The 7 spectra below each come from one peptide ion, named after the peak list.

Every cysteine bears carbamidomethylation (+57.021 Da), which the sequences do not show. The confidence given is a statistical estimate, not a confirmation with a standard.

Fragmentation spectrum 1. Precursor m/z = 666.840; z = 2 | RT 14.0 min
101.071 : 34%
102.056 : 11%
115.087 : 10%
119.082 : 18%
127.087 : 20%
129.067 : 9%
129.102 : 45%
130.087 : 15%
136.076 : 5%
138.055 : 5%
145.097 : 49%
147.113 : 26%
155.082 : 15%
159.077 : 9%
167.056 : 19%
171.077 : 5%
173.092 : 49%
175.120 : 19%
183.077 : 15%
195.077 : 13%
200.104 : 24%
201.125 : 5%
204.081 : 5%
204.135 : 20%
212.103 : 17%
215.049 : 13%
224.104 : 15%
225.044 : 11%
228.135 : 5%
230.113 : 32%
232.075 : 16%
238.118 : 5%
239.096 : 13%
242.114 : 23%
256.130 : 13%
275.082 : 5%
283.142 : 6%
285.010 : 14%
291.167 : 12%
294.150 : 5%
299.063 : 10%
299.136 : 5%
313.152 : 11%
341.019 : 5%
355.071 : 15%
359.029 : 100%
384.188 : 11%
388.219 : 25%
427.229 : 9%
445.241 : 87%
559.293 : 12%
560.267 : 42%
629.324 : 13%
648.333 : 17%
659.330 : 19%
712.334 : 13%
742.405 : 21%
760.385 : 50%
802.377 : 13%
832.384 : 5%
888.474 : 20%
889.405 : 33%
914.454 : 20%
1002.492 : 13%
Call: [+43.0058]-TATQKTVDGPSGK
Match confidence: near certain, 98%
Theoretical neutral mass: 1331.6681 Da | Cleavages seen: 10 of 12 | Protein: Glyceraldehyde-3-phosphate dehydrogenase (GAPDH, P04406) | Location: 182-194
Marked peaks: imm. Q = 101.071 | y1-H2O = 129.102 | y1-NH3 = 130.087 | y1 = 147.113 | y2 = 204.135 | int. GPS-H2O = 224.104 | int. GPS = 242.114 | y3 = 291.167 | b3-H2O = 299.136 | y4 = 388.219 | y5-H2O = 427.229 | y5 = 445.241 | y11^2 = 559.293 | y6 = 560.267 | y7 = 659.330 | y8 = 760.385 | y9 = 888.474

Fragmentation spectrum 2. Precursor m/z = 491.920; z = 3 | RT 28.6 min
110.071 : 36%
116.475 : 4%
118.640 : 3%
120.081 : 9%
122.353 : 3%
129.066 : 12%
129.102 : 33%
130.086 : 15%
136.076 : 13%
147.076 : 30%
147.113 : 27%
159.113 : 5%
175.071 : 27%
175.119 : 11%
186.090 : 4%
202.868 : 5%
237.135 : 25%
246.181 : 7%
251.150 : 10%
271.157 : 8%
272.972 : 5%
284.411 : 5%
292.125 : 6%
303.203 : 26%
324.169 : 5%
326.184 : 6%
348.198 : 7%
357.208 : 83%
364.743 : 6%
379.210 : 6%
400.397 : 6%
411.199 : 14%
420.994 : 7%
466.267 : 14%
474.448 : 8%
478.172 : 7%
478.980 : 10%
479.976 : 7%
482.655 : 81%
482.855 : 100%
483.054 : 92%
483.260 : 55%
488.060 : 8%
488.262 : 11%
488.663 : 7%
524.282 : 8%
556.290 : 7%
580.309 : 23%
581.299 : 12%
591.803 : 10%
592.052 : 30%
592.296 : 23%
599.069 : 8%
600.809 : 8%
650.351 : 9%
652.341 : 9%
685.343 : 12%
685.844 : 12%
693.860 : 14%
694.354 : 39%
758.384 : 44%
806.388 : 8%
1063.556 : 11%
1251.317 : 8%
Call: SSVHLQQNNYGVK
Match confidence: near certain, 99%
Theoretical neutral mass: 1472.7372 Da | Cleavages seen: 12 of 12 | Protein: Activity-dependent neuroprotector homeobox protein (ADNP, Q9H2P0) | Location: 323-335
Marked peaks: imm. H = 110.071 | y1-H2O = 129.102 | y1-NH3 = 130.086 | imm. Y = 136.076 | a2 = 147.076 | y1 = 147.113 | b2 = 175.071 | y2 = 246.181 | y3 = 303.203 | int. SVH = 324.169 | int. HLQ = 379.210 | b4 = 411.199 | y4 = 466.267 | b5 = 524.282 | y5 = 580.309 | y10-NH3^2 = 592.296 | y10^2 = 600.809 | b6 = 652.341 | y12-NH3^2 = 685.343 | y12-NH3^2+i = 685.844 | y12^2 = 693.860 | y6 = 694.354 | y9 = 1063.556

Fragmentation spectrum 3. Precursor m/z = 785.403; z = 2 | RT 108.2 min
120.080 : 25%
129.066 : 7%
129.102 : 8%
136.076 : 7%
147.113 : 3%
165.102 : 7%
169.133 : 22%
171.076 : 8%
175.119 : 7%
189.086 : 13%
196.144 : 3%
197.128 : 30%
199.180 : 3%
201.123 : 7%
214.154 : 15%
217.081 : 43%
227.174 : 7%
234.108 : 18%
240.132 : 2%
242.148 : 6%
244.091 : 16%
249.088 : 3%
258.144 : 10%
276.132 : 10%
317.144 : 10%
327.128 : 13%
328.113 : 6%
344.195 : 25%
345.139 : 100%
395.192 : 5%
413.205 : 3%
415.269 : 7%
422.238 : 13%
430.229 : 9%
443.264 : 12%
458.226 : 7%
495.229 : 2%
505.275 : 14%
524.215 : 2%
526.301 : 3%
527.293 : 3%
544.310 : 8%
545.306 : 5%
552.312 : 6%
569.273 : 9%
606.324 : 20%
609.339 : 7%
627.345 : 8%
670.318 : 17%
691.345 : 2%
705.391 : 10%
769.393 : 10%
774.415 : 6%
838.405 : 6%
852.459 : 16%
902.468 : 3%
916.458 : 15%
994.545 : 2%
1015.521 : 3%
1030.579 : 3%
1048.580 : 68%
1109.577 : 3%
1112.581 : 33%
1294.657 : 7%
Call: TDQIPVFVTM[+15.9949]FQK
Match confidence: near certain, 99%
Theoretical neutral mass: 1568.7909 Da | Cleavages seen: 10 of 12 | Protein: Transmembrane glycoprotein NMB (GPNMB, Q14956) | Location: 233-245
Marked peaks: imm. F = 120.080 | y1-H2O = 129.102 | y1 = 147.113 | int. PV-CO = 169.133 | a2 = 189.086 | int. PV = 197.128 | int. VT = 201.123 | int. QI-CO = 214.154 | b2 = 217.081 | int. QI = 242.148 | int. DQ = 244.091 | int. TM[+15.9949] = 249.088 | y2-NH3 = 258.144 | int. FQ = 276.132 | a3 = 317.144 | b3-H2O = 327.128 | b3-NH3 = 328.113 | int. PVF = 344.195 | b3 = 345.139 | y3 = 422.238 | a4 = 430.229 | int. PVFV = 443.264 | b4 = 458.226 | int. FVTM[+15.9949] = 495.229 | y4-CH4SO = 505.275 | int. TM[+15.9949]FQ = 524.215 | int. PVFVT = 544.310 | y4 = 569.273 | y5-CH4SO = 606.324 | y5 = 670.318 | int. PVFVTM[+15.9949] = 691.345 | y6-CH4SO = 705.391 | y6 = 769.393 | y7-CH4SO = 852.459 | y7 = 916.458 | y8 = 1015.521 | y9-CH4SO = 1048.580 | y9 = 1112.581

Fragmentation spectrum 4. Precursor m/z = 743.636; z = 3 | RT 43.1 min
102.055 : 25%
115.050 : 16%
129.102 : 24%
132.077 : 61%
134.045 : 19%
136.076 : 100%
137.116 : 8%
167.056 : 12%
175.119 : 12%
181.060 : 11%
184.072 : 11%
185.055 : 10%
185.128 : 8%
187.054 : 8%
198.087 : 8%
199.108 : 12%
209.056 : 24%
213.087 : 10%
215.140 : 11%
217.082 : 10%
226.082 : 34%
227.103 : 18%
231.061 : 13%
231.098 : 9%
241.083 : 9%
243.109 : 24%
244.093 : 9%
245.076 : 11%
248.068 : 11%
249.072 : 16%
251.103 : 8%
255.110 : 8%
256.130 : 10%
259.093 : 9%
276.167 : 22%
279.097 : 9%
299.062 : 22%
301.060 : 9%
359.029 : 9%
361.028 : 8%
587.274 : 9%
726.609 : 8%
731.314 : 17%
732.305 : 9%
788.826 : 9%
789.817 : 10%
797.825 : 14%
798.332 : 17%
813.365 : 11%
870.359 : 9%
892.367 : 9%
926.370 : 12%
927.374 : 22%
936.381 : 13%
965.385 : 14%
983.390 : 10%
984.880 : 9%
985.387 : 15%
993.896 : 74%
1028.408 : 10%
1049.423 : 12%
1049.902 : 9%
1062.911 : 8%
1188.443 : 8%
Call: NQGGYDRYSGGNYRDNYDN[+0.9840]
Match confidence: very likely, 85%
Theoretical neutral mass: 2227.8791 Da | Cleavages seen: 5 of 18 | Protein: RNA-binding protein 3 (RBM3, P98179) | Location: 139-157
Marked peaks: y1 = 134.045 | imm. Y = 136.076 | b2-NH3 = 226.082 | y2-H2O = 231.061 | b2 = 243.109 | y2 = 249.072 | y13-H2O^2 = 788.826 | y13^2 = 797.825 | y13^2+i = 798.332 | y16^2 = 965.385 | y17-NH3^2 = 985.387 | y17^2 = 993.896

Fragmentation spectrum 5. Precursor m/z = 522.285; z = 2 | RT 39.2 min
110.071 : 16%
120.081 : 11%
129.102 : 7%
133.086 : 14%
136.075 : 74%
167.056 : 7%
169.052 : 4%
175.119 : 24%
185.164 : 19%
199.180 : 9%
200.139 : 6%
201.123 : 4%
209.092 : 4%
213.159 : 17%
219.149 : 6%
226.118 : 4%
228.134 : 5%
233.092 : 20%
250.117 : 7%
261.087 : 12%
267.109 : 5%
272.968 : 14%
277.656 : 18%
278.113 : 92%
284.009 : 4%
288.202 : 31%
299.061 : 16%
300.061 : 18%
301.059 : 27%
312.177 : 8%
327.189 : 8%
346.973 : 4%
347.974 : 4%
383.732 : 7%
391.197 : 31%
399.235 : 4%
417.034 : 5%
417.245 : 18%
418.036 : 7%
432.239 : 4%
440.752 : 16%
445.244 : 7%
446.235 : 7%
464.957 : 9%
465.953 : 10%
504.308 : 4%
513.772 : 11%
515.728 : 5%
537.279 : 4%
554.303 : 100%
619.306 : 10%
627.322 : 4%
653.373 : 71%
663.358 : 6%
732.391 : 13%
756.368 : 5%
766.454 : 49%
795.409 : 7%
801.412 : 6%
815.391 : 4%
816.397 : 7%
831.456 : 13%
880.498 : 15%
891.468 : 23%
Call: YNLVHELR
Match confidence: near certain, 99%
Theoretical neutral mass: 1042.5560 Da | Cleavages seen: 7 of 7 | Protein: Trafficking protein particle complex subunit 11 (TRAPPC11, Q7Z392) | Location: 251-258
Marked peaks: imm. H = 110.071 | imm. Y = 136.075 | y1 = 175.119 | int. LV-CO = 185.164 | int. NL-CO = 200.139 | int. LV = 213.159 | int. NL = 228.134 | a2 = 250.117 | b2-NH3 = 261.087 | int. HE = 267.109 | y4^2 = 277.656 | b2 = 278.113 | y2 = 288.202 | y5^2 = 327.189 | y6^2 = 383.732 | b3 = 391.197 | y3-H2O = 399.235 | y3 = 417.245 | y7-NH3^2 = 432.239 | y7^2 = 440.752 | p-NH3^2 = 513.772 | y4-NH3 = 537.279 | y4 = 554.303 | b5 = 627.322 | y5 = 653.373 | b6 = 756.368 | y6 = 766.454 | y7 = 880.498

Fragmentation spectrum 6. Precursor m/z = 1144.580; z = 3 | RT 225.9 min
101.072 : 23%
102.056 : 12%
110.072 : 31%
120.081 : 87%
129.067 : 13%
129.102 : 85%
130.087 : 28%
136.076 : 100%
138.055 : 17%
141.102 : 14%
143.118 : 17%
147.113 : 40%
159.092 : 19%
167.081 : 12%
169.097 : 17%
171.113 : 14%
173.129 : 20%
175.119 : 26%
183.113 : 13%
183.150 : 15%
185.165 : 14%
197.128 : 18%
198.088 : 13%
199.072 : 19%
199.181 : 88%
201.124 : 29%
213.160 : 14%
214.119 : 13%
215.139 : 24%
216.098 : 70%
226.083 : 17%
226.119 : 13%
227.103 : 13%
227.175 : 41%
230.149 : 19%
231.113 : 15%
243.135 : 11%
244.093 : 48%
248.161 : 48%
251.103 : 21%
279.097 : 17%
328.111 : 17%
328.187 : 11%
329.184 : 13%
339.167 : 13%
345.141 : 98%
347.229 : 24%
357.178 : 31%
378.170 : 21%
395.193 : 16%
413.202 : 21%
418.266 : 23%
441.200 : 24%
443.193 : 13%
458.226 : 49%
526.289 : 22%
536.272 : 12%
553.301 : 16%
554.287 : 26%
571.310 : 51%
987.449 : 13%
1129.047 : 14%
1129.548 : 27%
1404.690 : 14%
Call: LITNEIVDYISGGGFSNVFPRPSYQEEAVTK at M+1
Match confidence: very likely, 90%
Theoretical neutral mass: 3429.7093 Da | Cleavages seen: 7 of 30 | Protein: Tripeptidyl-peptidase 1 (TPP1, O14773) | Location: 398-428
Marked peaks: imm. Q = 101.072 | imm. E = 102.056 | imm. F = 120.081 | y1-H2O = 129.102 | y1-NH3 = 130.087 | imm. Y = 136.076 | y1 = 147.113 | a2 = 199.181 | y4-NH3^2 = 201.124 | b2 = 227.175 | y2-H2O = 230.149 | y2 = 248.161 | int. IVD = 328.187 | int. ITN = 329.184 | int. NEI-H2O = 339.167 | int. TNE = 345.141 | y3 = 347.229 | int. NEI = 357.178 | y4 = 418.266 | int. ITNE = 458.226 | b5-H2O = 553.301 | b5-NH3 = 554.287 | b5 = 571.310 | y21^2 = 1129.047 | y21^2+i = 1129.548

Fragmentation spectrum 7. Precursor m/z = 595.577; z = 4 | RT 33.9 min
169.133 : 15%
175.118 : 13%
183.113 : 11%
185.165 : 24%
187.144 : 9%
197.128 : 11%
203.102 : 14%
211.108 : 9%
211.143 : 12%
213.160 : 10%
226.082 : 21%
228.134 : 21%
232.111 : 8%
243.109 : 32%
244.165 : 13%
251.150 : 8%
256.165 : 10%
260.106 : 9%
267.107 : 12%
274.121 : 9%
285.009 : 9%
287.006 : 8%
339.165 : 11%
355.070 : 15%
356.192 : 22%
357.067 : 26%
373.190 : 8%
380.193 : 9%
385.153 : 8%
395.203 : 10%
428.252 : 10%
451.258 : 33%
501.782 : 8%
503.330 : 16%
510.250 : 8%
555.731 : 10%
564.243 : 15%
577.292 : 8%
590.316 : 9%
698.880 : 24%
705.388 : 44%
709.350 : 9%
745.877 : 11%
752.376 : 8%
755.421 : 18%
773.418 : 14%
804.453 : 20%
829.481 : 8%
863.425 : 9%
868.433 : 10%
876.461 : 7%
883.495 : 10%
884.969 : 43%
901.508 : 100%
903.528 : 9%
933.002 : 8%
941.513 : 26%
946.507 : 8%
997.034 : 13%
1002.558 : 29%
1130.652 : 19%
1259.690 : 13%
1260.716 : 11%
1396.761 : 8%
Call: [+43.0058]-VLNQLCVLHEKTPVSDRVTK
Match confidence: near certain, 99%
Theoretical neutral mass: 2378.2740 Da | Cleavages seen: 12 of 19 | Protein: Albumin (ALB, P02768) | Location: 480-499
Marked peaks: int. PV-CO = 169.133 | int. VL-CO = 185.165 | int. PV = 197.128 | int. VL = 213.160 | int. LN = 228.134 | int. CV-CO = 232.111 | int. NQ = 243.109 | int. LH = 251.150 | b2 = 256.165 | int. CV = 260.106 | int. HE = 267.107 | int. LC = 274.121 | int. LNQ = 356.192 | int. LCV = 373.190 | int. LHE = 380.193 | int. HEK = 395.203 | y8^2 = 451.258 | y9^2 = 501.782 | y4 = 503.330 | int. CVLH = 510.250 | y15^3 = 590.316 | y12^2 = 698.880 | y6 = 705.388 | y13^2 = 755.421 | y7 = 804.453 | y15-NH3^2 = 876.461 | y8-H2O = 883.495 | y15^2 = 884.969 | y8 = 901.508 | y16-NH3^2 = 933.002 | y16^2 = 941.513 | y17-NH3^2 = 997.034 | y9 = 1002.558 | y10 = 1130.652 | y11 = 1259.690 | y12 = 1396.761

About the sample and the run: The sample comes from Homo sapiens. The method of fragmentation was HCD.